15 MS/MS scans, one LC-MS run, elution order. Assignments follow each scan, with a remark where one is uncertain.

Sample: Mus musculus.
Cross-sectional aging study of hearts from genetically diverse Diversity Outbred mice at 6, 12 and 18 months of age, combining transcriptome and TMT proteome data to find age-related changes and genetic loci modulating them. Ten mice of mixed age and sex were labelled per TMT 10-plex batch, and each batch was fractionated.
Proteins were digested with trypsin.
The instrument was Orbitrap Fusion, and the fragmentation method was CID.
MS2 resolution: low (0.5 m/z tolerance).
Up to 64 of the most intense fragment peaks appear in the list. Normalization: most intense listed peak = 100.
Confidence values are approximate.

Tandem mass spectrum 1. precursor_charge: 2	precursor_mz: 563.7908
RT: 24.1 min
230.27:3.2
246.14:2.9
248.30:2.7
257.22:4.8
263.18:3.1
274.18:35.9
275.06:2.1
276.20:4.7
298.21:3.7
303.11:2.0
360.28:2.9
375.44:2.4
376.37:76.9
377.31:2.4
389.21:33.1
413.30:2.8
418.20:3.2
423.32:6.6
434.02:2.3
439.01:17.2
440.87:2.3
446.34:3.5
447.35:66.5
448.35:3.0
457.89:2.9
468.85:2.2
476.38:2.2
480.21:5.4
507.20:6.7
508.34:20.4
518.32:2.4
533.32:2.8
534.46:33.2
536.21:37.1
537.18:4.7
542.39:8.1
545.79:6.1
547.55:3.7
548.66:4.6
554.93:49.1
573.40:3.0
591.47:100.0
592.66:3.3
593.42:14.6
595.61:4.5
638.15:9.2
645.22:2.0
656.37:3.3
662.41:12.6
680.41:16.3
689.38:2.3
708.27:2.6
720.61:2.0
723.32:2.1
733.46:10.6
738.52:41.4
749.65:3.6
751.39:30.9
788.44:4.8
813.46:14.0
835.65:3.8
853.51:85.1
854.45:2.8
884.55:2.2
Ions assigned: y1 +K[TMT6plex] = 376.37, y2 +A = 447.35, y3 +S = 534.46, y4 +G = 591.47, y5 +F = 738.52, y6 +D = 853.51, b2 +LC[Carbamidomethyl] = 274.18, b3 +D = 389.21, b4 +F = 536.21, b5 +G = 593.42, b6 +S = 680.41, b7 +A = 751.39, y4-H2O = 573.40, b4-H2O = 518.32, b6-H2O = 662.41, b7-H2O = 733.46, a2 = 246.14, a4 = 508.34, precursor-H2O++ = 554.93, y1 13C = 377.31, y2 13C = 448.35, b4 13C = 537.18, y4 13C = 592.66, y6 13C = 854.45
Hits: {"LC[Carbamidomethyl]DFGSAK[TMT6plex]": "very high, 99%"}
Theoretical neutral mass: 1125.5691 Da
Precursor neutral mass: 1125.567 Da

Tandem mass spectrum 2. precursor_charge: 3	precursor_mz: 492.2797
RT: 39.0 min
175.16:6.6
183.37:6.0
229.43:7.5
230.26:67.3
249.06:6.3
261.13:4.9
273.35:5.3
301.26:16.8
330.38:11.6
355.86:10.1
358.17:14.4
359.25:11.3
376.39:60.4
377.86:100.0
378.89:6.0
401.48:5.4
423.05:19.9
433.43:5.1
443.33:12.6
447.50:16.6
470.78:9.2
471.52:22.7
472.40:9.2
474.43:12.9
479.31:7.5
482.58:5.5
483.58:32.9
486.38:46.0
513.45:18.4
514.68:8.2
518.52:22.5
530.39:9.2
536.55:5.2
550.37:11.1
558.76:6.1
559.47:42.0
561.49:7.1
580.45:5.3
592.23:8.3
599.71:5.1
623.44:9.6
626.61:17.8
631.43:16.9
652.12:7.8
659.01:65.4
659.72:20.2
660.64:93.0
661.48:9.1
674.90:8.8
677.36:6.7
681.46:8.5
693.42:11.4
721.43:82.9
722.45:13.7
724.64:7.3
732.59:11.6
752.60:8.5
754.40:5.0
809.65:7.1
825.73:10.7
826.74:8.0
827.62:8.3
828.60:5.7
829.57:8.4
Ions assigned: none
Hits: no reliable match
Precursor neutral mass: 1473.817 Da

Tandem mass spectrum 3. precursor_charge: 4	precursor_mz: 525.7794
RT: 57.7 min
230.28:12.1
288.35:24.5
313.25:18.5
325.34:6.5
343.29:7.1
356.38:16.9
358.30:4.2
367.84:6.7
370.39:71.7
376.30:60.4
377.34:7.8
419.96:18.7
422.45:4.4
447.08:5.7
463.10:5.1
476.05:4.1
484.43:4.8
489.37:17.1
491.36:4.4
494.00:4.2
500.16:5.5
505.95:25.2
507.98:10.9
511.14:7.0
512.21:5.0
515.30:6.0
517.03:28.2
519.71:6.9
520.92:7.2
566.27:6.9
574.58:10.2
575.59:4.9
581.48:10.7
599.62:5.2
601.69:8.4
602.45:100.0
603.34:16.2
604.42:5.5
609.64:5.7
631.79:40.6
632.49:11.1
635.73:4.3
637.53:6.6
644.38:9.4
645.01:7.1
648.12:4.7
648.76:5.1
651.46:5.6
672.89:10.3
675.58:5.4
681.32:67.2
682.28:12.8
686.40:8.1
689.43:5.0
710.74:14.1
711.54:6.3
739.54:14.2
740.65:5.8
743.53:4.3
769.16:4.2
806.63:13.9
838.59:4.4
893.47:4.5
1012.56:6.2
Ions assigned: none
Hits: unknown
Precursor neutral mass: 2099.088 Da

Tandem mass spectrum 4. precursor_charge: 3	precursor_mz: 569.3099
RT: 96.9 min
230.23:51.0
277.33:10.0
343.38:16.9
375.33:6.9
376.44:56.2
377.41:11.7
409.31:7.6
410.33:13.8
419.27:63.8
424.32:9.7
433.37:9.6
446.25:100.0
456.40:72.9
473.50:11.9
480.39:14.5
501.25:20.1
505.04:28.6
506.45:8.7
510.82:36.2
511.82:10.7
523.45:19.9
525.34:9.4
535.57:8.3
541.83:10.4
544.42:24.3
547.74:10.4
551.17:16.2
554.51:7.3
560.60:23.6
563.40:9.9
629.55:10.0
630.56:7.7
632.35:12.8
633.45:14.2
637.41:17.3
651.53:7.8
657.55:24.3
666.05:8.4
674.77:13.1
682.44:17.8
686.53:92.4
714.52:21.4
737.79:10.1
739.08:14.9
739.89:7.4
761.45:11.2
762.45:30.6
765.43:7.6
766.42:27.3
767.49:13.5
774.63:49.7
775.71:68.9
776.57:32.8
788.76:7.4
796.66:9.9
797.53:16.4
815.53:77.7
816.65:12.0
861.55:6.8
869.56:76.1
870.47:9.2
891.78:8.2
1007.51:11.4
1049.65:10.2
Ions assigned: y1 +K[TMT6plex] = 376.44, y2 +F = 523.45, y3 +Y = 686.53, y4 +E = 815.53, y6 +PD[Cation:Na] = 1049.65, y6++ = 525.34, y9++ +SNI = 682.44, b1 +[TMT6plex]-I = 343.38, b3 +SN = 544.42, b4 +I = 657.55, b6++ +PD[Cation:Na] = 446.25, b7++ +E = 510.82, b9++ +YF = 666.05, y2-NH3 = 506.45, y4-H2O = 797.53, a4 = 629.55, precursor-H2O+++ = 563.40, y1 13C = 377.41, y4 13C = 816.65
Hits: {"[TMT6plex]-ISNIPDEYFK[TMT6plex] and a sodium ion in place of a proton (+21.982 Da), position not fixed by the fragments": "high, 90%"}
Precursor neutral mass: 1704.908 Da

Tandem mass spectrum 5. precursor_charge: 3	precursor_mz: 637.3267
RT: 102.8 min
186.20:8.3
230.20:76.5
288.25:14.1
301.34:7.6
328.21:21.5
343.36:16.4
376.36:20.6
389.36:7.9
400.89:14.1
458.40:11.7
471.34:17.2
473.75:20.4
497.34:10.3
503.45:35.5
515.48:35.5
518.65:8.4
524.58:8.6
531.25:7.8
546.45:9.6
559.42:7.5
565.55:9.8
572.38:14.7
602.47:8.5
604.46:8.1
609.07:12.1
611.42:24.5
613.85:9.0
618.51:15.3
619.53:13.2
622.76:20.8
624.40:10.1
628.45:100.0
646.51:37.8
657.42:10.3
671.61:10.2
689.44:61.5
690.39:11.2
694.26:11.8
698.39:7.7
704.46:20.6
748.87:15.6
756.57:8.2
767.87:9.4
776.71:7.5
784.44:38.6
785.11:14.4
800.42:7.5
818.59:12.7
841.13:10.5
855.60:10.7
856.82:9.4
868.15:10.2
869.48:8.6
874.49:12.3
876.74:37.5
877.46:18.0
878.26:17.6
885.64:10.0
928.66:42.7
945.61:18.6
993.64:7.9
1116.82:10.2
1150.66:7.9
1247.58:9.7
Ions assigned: none
Hits: no reliable match
Precursor neutral mass: 1908.958 Da

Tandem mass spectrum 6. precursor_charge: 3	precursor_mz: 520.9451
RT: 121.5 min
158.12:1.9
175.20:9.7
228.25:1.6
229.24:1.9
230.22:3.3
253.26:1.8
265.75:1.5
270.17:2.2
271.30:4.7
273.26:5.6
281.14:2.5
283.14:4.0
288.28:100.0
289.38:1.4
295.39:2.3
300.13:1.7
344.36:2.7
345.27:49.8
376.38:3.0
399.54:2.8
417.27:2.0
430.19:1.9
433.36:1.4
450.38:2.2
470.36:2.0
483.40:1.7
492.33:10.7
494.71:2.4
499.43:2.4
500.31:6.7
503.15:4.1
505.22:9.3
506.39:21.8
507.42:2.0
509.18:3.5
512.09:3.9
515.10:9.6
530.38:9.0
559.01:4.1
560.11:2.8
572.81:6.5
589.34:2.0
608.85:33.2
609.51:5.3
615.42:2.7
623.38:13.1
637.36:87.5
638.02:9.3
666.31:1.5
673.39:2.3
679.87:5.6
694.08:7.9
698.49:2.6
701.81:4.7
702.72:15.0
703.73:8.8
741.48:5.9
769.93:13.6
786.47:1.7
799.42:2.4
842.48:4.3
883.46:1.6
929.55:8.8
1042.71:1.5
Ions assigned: y1 +R = 175.20, y2 +L = 288.28, y10++ = 608.85, b1 +[TMT6plex]-D = 345.27, b2 +F = 492.33, b3 +P = 589.34, b9++ = 637.36, b10++ +L = 694.08, y2-NH3 = 271.30, precursor-H2O+++ = 515.10
Hits: {"[TMT6plex]-DFPLTGYVELR with a sodium ion in place of a proton (+21.982 Da); the site is not settled": "high, 90%"}
Precursor neutral mass: 1559.813 Da

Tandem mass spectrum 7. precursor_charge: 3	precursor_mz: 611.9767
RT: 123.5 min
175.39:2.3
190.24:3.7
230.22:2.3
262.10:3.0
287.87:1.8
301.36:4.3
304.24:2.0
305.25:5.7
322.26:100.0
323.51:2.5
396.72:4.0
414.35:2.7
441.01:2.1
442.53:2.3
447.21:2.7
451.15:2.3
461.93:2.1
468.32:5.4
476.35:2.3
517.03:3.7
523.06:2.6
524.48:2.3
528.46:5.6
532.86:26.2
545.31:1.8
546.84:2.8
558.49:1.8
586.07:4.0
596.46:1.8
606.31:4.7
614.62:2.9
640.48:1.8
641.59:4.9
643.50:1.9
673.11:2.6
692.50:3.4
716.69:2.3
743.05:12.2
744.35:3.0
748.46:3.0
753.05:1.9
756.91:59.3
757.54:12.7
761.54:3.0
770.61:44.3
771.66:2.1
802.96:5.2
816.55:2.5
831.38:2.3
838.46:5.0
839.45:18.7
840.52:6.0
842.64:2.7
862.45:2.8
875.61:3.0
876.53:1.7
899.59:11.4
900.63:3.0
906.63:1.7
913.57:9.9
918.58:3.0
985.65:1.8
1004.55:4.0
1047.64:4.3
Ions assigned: y1 +R = 175.39, y2 +F = 322.26, y7++ = 468.32, y8++ +E = 532.86, b1 +[TMT6plex]-A = 301.36, b2 +L = 414.35, b3 +N = 528.46, b4 +L = 641.59, b5 +E = 770.61, b6 +E = 899.59, b10++ = 692.50, b11++ +E = 756.91, y2-NH3 = 305.25, b5 13C = 771.66, b6 13C = 900.63
Hits: {"[TMT6plex]-ALNLEEGIEYEFR and a sodium ion in place of a proton (+21.982 Da), position not fixed by the fragments": "high, 90%"}
Precursor neutral mass: 1832.908 Da

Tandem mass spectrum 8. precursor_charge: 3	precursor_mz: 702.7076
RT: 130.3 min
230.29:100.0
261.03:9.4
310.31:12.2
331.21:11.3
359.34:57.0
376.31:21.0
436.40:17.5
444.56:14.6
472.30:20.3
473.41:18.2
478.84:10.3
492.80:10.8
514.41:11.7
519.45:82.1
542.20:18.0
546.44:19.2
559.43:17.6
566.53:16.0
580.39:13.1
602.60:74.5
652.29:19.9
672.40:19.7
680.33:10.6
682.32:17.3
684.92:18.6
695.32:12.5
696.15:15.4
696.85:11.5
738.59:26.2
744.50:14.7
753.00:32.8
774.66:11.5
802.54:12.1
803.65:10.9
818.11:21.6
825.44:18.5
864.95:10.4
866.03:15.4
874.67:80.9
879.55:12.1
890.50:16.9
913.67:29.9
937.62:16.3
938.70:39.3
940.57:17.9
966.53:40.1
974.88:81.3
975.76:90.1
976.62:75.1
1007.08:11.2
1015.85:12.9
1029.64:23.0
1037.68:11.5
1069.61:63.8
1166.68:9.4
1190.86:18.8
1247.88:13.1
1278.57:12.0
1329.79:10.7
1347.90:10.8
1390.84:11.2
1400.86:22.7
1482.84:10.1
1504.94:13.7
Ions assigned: none
Hits: not identified
Precursor neutral mass: 2105.101 Da

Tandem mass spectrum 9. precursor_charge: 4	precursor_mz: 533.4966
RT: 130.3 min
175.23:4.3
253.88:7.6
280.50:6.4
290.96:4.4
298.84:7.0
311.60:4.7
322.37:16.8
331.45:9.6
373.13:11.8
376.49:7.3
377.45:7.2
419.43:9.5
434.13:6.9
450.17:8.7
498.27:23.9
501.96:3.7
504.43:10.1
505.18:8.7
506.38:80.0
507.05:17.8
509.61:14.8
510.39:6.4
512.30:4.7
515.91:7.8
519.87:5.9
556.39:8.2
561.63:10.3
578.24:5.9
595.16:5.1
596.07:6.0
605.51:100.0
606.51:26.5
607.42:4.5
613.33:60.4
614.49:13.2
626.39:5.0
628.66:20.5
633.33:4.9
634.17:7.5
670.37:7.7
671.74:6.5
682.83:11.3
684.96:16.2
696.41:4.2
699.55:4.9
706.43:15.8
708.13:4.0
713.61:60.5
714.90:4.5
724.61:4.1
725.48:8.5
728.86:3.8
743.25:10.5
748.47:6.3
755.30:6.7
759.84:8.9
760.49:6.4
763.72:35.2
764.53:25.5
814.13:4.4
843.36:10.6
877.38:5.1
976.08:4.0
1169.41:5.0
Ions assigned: y1 +R = 175.23, y2 +F = 322.37, y3 +Q = 450.17, y4 +Y = 613.33, y7++ +NTE[Cation:Ca] = 498.27, y9++ +ME = 628.66, y10++ +L = 684.96, y11++ +G = 713.61, b2 +[TMT6plex]-FE = 506.38, b3 +V = 605.51, b4 +T = 706.43, b7++ +GLM = 504.43, b11++ = 759.84, y12++ or b5 = 763.72, b3 13C = 606.51, y4 13C = 614.49
Hits: {"[TMT6plex]-FEVTGLMENTEYQFR, carrying a calcium ion in place of two protons (+37.947 Da) at an undetermined site": "high, 90%"}
Precursor neutral mass: 2129.957 Da

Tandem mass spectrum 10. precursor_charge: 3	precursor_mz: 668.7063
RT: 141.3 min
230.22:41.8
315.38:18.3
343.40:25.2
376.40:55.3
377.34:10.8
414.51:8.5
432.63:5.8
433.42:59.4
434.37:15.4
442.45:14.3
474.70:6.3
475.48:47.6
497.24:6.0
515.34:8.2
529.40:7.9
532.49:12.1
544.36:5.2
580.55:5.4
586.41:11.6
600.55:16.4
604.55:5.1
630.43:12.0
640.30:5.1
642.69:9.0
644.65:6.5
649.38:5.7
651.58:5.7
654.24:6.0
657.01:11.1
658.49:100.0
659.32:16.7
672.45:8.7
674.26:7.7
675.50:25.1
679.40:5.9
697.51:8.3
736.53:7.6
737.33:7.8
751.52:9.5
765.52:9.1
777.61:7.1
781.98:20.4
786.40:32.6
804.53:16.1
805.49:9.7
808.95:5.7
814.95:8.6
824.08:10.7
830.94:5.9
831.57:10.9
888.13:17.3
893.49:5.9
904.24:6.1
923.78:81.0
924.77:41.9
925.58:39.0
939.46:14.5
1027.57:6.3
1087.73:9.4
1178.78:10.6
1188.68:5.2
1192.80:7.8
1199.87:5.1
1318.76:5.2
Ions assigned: y1 +K[TMT6plex] = 376.40, y2 +V = 475.48, y3 +E = 604.55, y4 +A = 675.50, y8 = 1199.87, y8++ = 600.55, y9++ +F = 674.26, y11++ +SE = 781.98, y12++ +V = 831.57, b1 +[TMT6plex]-L = 343.40, b2 +V = 442.45, b3 +S = 529.40, b4 +E = 658.49, b8 = 1178.78, b11++ +E[Cation:Na]AE = 765.52, b12++ +V = 814.95, y3-H2O = 586.41, a1 = 315.38, a2 = 414.51, a5 = 777.61, y1 13C = 377.34, b4 13C = 659.32
Hits: {"[TMT6plex]-LVSEFPYIEAEVK[TMT6plex] with a sodium ion in place of a proton (+21.982 Da) (unlocalised)": "high, 90%"}
Precursor neutral mass: 2003.097 Da

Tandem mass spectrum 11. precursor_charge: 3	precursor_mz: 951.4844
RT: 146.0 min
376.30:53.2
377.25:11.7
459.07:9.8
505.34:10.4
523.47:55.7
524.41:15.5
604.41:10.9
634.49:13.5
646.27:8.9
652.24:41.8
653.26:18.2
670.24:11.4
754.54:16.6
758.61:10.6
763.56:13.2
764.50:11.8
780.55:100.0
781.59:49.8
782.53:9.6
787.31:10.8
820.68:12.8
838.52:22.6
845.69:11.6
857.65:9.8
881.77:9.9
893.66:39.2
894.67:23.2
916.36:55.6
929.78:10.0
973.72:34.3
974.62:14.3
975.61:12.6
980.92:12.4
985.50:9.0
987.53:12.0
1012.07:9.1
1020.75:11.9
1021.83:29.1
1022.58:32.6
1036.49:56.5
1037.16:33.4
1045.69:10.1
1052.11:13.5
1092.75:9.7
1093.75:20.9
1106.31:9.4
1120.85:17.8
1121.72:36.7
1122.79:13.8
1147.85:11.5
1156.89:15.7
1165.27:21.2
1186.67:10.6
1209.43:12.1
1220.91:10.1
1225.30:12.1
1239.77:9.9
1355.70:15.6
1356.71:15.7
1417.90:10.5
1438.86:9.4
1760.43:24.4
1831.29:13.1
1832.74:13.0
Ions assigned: y1 +K[TMT6plex] = 376.30, y2 +E = 505.34, y3 +M[Oxidation] = 652.24, y6 +QQI = 1021.83, y16++ = 1036.49, b5 = 780.55, b15++ = 916.36, y3-H2O = 634.49, b5-NH3 = 763.56, b19-H2O++ = 1165.27, a9 = 1186.67, y5 or b6 = 893.66, y1 13C = 377.25, y3 13C = 653.26, b5 13C = 781.59
Hits: {"[TMT6plex]-QSGFMIGYTPVTSMTQQIM[Oxidation]EK[TMT6plex] isolated at M+1": "low, 55%"}
Precursor neutral mass: 2851.431 Da (M+1 peak)

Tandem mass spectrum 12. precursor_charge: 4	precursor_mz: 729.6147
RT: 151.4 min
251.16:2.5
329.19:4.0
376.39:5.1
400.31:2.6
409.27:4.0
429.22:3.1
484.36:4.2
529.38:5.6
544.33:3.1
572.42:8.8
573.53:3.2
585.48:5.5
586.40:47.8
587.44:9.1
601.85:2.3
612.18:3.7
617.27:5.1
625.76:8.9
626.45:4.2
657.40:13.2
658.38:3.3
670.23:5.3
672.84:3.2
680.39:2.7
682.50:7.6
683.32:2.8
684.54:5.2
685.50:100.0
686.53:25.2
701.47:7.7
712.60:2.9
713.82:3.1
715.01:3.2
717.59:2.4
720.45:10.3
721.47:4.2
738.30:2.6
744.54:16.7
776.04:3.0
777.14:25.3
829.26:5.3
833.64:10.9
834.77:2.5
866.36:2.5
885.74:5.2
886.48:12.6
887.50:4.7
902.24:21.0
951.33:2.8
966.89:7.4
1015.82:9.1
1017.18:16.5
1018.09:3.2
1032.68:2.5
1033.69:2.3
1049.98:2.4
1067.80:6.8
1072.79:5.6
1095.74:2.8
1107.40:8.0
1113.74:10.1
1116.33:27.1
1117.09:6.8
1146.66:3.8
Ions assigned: none
Hits: no confident match
Precursor neutral mass: 2914.430 Da

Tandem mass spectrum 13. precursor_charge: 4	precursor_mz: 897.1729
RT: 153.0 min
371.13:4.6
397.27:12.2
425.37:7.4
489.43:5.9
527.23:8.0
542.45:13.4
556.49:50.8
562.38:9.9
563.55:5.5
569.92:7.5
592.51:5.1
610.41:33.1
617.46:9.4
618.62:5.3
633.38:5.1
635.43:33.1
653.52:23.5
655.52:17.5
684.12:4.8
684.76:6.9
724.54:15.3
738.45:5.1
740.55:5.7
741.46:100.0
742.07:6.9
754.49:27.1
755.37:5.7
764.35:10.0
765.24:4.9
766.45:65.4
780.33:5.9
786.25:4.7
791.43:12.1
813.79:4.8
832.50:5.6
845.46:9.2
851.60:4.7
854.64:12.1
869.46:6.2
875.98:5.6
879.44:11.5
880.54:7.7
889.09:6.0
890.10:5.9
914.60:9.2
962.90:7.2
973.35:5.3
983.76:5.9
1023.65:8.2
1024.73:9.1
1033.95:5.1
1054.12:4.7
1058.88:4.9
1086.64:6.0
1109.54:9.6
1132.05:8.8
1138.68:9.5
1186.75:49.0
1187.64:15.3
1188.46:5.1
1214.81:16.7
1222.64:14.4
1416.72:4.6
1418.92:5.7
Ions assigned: y9 = 1023.65, y10 +D = 1138.68, y10++ = 569.92, y18++ = 1109.54, y20++ +PG = 1186.75, y24++ = 1416.72, b4 = 542.45, b5 +L = 655.52, b6 +V = 754.49, b8 +DN = 983.76, b10 +C[Carbamidomethyl]A = 1214.81, b13++ +PGL = 741.46, b7-H2O = 851.60, b6 13C = 755.37
Hits: {"[TMT6plex]-ALGALVDNC[Carbamidomethyl]APGLC[Carbamidomethyl]PDWEAWDPNQPVQNAR with a sodium ion in place of a proton (+21.982 Da) (unlocalised)": "low, 40%"}
Precursor neutral mass: 3584.662 Da

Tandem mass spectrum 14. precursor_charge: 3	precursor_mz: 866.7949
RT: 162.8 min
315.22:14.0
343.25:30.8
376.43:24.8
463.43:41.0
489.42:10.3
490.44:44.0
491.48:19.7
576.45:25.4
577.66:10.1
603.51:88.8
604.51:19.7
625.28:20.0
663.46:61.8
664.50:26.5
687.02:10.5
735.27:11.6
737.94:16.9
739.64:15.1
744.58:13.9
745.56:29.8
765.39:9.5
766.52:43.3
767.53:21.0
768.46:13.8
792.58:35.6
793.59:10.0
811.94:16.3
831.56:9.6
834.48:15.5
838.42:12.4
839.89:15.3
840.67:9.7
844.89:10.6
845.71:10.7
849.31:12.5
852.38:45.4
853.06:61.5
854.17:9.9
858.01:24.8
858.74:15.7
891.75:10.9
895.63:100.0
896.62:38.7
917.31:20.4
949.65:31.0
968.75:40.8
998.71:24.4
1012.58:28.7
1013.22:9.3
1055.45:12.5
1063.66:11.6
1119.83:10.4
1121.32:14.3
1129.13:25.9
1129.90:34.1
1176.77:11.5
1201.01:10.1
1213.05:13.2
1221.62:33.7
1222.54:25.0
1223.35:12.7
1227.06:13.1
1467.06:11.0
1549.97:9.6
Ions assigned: y1 +K[TMT6plex] = 376.43, y2 +S = 463.43, y3 +I = 576.45, y4 +S = 663.46, y5 +E = 792.58, y6 +V = 891.75, y14++ = 852.38, y15++ +E = 917.31, y16++ +Y = 998.71, y17++ +L = 1055.45, b1 +[TMT6plex]-L = 343.25, b2 +F = 490.44, b3 +L = 603.51, b4 +Y = 766.52, b5 +E = 895.63, b7 +PA = 1063.66, b9 +GT = 1221.62, b10++ +E[Cation:Na] = 687.02, b15++ = 968.75, y18-H2O++ = 1119.83, b13-H2O++ = 845.71, b2 13C = 491.48, b3 13C = 604.51, y4 13C = 664.50, b4 13C = 767.53, y5 13C = 793.59, b5 13C = 896.62, b9 13C = 1222.54
Hits: {"[TMT6plex]-LFLYEPAGTETFSVESISK[TMT6plex] and a sodium ion in place of a proton (+21.982 Da), position not fixed by the fragments": "high, 90%"}
Precursor neutral mass: 2597.363 Da

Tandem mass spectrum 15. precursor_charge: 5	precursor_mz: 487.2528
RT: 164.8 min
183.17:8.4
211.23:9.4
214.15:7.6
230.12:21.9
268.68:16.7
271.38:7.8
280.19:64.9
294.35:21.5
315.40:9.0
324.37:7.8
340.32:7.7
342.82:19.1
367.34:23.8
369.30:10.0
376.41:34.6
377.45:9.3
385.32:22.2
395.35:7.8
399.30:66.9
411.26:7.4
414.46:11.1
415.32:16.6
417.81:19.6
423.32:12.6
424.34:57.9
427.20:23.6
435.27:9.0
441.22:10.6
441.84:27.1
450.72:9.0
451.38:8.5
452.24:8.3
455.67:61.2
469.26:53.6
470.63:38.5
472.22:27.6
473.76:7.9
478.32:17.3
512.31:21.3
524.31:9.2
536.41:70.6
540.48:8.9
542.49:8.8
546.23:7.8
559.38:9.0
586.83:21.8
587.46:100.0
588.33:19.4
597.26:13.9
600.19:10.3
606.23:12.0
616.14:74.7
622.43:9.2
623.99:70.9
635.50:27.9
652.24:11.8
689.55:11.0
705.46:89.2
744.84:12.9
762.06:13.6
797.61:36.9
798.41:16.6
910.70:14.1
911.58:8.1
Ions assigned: y1 +K[TMT6plex] = 376.41, y2 +C[Carbamidomethyl] = 536.41, y3 +V = 635.50, y8++ = 623.99, y9++ +Y = 705.46, y10++ +L = 762.06, b1 +[TMT6plex]-H = 367.34, b2 +G = 424.34, b3 +Y = 587.46, b3++ = 294.35, b4++ +P = 342.82, b5 +L = 797.61, b5++ = 399.30, b6 +I = 910.70, a3 = 559.38, y1 13C = 377.45, b3 13C = 588.33, b5 13C = 798.41, b6 13C = 911.58
Hits: {"[TMT6plex]-HGYPLILYDVFPDVC[Carbamidomethyl]K[TMT6plex], carrying a calcium ion in place of two protons (+37.947 Da) at an undetermined site": "high, 90%"}
Precursor neutral mass: 2431.228 Da